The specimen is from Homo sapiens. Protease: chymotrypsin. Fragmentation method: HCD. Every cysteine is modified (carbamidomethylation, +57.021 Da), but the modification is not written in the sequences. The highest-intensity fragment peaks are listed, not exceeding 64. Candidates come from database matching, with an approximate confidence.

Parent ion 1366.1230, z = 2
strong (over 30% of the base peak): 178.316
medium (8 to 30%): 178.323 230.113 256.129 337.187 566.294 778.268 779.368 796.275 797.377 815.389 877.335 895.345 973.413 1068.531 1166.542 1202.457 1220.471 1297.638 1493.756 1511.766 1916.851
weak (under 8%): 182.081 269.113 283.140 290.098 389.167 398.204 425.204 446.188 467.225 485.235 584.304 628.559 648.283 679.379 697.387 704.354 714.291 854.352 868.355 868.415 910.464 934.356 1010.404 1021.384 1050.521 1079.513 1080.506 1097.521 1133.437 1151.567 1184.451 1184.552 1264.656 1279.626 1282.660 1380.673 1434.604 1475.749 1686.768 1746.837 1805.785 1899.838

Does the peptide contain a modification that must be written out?
No, nothing to report.

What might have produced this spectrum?
#1 TQPASVSGSPGQSITISCTGTSSDVGSY, 99%

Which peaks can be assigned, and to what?
y1 = 182.081 | b2 = 230.113 | internal-PAS = 256.129 | y2 = 269.113 | internal-PGQ = 283.140 | internal-SSD = 290.098 | internal-SSDV = 389.167 | b4 = 398.204 | y4 = 425.204 | b5-H2O = 467.225 | b5 = 485.235 | b6-H2O = 566.294 | b6 = 584.304 | y7 = 714.291 | b9-H2O = 797.377 | b9 = 815.389 | y9-H2O = 854.352 | y10 = 973.413 | b12-H2O = 1079.513 | b12 = 1097.521 | y11 = 1133.437 | b13-H2O = 1166.542 | b13 = 1184.552 | y12-H2O = 1202.457 | y12 = 1220.471 | b14-H2O = 1279.626 | b14 = 1297.638 | b15-H2O = 1380.673 | y14 = 1434.604 | b16-H2O = 1493.756 | b16 = 1511.766 | y19 = 1916.851